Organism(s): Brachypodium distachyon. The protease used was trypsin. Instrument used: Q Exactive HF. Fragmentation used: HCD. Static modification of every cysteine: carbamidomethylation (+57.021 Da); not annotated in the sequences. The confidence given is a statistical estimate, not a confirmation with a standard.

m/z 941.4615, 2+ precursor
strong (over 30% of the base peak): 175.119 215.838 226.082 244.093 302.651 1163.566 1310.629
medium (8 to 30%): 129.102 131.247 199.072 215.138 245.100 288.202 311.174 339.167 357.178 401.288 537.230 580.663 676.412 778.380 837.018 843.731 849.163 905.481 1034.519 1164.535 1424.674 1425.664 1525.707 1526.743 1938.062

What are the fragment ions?
mz,ion
244.093,b2
1310.629,y10
175.119,y1
226.082,b2-H2O
1163.566,y9
1034.519,y8
905.481,y7
1525.707,y12
288.202,y2
676.412,y5
401.288,y3
339.167,b3-H2O
357.178,b3
1424.674,y11
215.138,internal-IT

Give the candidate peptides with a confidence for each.
ENITNFEENDFQILR (secure, 99%)

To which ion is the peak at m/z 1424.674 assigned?
The identity of the m/z 1424.674 peak is y11: the last 11 residues (NFEENDFQILR), charge 1+.

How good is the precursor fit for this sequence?
The error is +9.6 ppm relative to the theoretical m/z of 941.4525.

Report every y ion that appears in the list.
y1, y2, y3, y5, y7, y8, y9, y10, y11 and y12.